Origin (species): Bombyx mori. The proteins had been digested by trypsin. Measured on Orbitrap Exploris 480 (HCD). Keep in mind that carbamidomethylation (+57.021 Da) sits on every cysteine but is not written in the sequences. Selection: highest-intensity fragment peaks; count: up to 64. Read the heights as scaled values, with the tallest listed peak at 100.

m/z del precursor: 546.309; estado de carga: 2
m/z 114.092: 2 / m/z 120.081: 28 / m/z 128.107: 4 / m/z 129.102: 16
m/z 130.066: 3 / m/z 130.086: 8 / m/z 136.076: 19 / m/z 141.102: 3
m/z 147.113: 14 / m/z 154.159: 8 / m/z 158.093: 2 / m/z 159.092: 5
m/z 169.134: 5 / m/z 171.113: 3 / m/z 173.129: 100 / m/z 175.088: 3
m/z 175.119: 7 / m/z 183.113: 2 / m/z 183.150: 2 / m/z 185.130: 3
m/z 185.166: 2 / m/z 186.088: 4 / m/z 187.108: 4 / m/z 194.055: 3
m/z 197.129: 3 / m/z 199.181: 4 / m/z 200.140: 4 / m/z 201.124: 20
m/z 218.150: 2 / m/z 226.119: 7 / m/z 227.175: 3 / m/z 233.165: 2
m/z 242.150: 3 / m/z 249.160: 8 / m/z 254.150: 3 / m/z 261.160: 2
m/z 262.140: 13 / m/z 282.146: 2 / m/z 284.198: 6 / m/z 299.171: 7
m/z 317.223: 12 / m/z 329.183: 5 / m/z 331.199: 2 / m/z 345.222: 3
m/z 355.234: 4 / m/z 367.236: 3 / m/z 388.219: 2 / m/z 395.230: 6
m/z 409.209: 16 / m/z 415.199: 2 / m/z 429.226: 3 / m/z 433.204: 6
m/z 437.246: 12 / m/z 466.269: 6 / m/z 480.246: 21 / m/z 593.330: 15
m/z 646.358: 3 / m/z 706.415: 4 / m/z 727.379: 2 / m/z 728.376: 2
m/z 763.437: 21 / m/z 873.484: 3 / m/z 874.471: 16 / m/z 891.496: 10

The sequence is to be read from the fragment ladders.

A neutral mass of 1090.603 Da follows from the precursor at m/z 546.309 with charge 2+.

y ions read from the C-terminal end; the starting point is water plus a proton (19.018):
y1 147.113: +128.095 = K
y2 262.140: +115.027 = D
y3 409.209: +147.069 = F
y4 480.246: +71.037 = A
y5 593.330: +113.084 = L/I
y6 706.415: +113.085 = L/I
y7 763.437: +57.022 = G
y8 891.496: +128.059 = Q
From the last y ion to the whole peptide (MH+): 200.11 = a gap that may be L/I + S, or T + V (this step gives no order)

b series read N-terminus first; origin at a proton (1.007):
b2 201.124: +200.117 = a gap that may be L/I + S, or T + V (this step gives no order)
b3 329.183: +128.059 = Q

Result: [200.117 Da]QGLLAFDK, incomplete where a mass is shown. Mass does not tell L from I, so L stands for either.

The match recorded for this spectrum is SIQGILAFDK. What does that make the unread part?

200.117 Da is SI, whose residues add up to 200.116.
The peptide's calculated mass is 1090.602 Da.

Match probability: 99%
Peak assignments: 173.129 a2+, 120.081 imm. F, 763.437 y7+, 480.246 y4+, 201.124 b2+, 409.209 y3+, 129.102 y1-H2O+, 874.471 y8-NH3+, 593.330 y5+, 147.113 y1+, 262.140 y2+, 437.246 y8-H2O++, 891.496 y8+, 130.086 y1-NH3+, 299.171 internal-IQG, 284.198 internal-GIL, 329.183 b3+, 355.234 internal-GILA, 186.088 internal-QG, 199.181 internal-IL-CO, 706.415 y6+, 873.484 y8-H2O+, 185.130 internal-LA, 242.150 internal-IQ, 227.175 internal-IL, 171.113 internal-GI, 158.093 internal-QG-CO, 183.113 b2-H2O+